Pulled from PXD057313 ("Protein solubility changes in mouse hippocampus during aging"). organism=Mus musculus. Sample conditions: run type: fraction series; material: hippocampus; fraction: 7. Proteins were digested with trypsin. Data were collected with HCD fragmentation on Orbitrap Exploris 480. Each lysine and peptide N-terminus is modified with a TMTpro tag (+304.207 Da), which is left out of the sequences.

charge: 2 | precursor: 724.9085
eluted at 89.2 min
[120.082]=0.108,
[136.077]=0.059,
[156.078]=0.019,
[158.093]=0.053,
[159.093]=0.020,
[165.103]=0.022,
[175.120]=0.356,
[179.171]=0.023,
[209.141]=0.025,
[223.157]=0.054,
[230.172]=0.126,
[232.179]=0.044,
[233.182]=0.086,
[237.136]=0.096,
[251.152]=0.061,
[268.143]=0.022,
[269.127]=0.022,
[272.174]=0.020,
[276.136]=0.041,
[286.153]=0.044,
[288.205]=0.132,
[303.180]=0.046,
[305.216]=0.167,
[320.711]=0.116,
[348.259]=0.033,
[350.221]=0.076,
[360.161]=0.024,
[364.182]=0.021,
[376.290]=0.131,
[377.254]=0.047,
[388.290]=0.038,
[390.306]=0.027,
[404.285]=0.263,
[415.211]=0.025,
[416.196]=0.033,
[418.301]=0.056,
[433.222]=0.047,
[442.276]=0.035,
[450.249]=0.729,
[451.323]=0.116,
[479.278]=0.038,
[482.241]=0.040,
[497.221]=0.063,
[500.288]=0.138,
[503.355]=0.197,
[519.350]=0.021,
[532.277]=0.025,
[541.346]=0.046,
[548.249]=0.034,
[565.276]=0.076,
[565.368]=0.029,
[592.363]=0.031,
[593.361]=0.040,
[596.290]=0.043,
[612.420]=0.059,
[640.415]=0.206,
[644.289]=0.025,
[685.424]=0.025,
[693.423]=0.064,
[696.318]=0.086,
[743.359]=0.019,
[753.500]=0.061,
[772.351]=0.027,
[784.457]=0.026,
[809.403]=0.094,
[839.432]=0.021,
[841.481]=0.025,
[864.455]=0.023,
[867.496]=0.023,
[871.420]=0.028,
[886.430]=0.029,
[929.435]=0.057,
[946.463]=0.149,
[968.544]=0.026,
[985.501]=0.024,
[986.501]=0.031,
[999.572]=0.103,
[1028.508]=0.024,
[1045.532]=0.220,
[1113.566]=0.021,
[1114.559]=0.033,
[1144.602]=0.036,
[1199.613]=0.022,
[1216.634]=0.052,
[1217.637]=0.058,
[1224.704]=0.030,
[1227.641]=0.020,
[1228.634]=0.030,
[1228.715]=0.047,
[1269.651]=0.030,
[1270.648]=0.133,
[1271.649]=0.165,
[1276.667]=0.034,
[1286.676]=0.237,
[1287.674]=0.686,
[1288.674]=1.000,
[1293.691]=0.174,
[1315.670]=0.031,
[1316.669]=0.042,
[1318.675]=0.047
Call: VVHIMDFQR
Probability: 0.99
Mods: only the fixed ones
Calculated mass: 1447.7930 Da
Precursor error: +6.5 ppm
Cleavages seen: 8 of 8
Neutral mass: 1447.802 Da
Residues whose order the peaks leave open: none
Fragment annotation:
- 120.082: F immonium
- 158.093: y1-NH3
- 175.120: y1
- 286.153: y2-NH3
- 303.180: y2
- 305.216: whole tag
- 350.221: internal VHI
- 360.161: internal IMD
- 376.290: a1
- 377.254: b4^2
- 404.285: b1
- 433.222: y3-NH3
- 450.249: y3
- 497.221: internal HIMD
- 500.288: b6^2
- 503.355: b2
- 548.249: y4-NH3
- 565.276: y4
- 612.420: a3
- 640.415: b3
- 696.318: y5
- 753.500: b4
- 809.403: y6
- 929.435: y7-NH3
- 946.463: y7
- 999.572: b6
- 1028.508: y8-NH3
- 1045.532: y8